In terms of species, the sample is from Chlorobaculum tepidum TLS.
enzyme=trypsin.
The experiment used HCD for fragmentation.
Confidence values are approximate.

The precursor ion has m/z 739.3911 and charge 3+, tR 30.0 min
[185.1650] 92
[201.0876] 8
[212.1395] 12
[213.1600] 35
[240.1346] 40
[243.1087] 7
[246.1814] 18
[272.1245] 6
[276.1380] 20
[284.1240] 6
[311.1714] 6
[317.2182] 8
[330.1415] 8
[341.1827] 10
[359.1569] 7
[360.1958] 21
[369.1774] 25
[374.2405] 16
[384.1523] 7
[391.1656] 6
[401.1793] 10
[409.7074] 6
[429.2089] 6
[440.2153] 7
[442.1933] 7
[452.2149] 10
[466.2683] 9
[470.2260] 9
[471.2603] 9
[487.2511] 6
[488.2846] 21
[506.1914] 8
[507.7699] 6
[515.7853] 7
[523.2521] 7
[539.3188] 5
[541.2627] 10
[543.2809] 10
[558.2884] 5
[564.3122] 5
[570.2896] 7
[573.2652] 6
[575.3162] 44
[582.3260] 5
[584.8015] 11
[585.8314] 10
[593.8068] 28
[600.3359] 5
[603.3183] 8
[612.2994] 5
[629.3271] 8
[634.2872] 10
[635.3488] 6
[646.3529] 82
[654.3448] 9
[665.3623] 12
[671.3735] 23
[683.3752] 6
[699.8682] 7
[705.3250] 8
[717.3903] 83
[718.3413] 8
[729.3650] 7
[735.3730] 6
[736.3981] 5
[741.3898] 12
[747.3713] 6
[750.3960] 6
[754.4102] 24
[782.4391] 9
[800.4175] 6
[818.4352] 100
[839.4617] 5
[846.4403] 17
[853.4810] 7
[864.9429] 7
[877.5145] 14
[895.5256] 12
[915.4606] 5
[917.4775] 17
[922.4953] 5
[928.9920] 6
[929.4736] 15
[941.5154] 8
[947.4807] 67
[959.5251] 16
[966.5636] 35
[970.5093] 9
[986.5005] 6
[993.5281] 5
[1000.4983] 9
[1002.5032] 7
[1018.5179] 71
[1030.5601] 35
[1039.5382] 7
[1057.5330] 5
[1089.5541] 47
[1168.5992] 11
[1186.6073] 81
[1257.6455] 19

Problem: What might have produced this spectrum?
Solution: LVM[Oxidation]KDDKIAPAAETAASNGAVK, very high

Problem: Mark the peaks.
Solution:
185.1650: a2
201.0876: int(AE)
213.1600: b2
240.1346: int(APA)
243.1087: int(NGA)
246.1814: y2
272.1245: int(AAE)
276.1380: int(M[Oxidation]K)
311.1714: int(APAA)
317.2182: y3
330.1415: int(ASNG)
359.1569: int(KDD)
360.1958: b3
369.1774: int(PAAE)
374.2405: y4
391.1656: int(M[Oxidation]KD)
470.2260: int(PAAET)
471.2603: b4-17
487.2511: int(KDDK)
506.1914: int(M[Oxidation]KDD)
515.7853: b9^2
539.3188: b5-64
541.2627: int(PAAETA)
558.2884: y6-17
564.3122: b10^2
575.3162: y6
584.8015: y13-18^2
593.8068: y13^2
603.3183: b5
629.3271: y14^2
635.3488: b12^2
646.3529: y7
654.3448: b6-64
699.8682: b13^2
717.3903: y8
718.3413: b6
741.3898: b14-18^2
750.3960: b14^2
782.4391: b7-64
818.4352: y9
846.4403: b7
864.9429: b17^2
895.5256: b8-64
928.9920: y19^2
929.4736: y10-18
941.5154: b8-18
947.4807: y10
959.5251: b8
966.5636: b9-64
970.5093: y20-64^2
1000.4983: y11-18
1002.5032: y20^2
1018.5179: y11
1030.5601: b9
1089.5541: y12
1168.5992: y13-18
1186.6073: y13
1257.6455: y14

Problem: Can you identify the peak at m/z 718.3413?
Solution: m/z 718.3413 is assigned as b6, that is, the first 6 residues (LVMKDD), charge 1+.

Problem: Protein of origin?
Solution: Phosphate-binding protein (CT0895, Q8KDZ9), residues 165 to 186.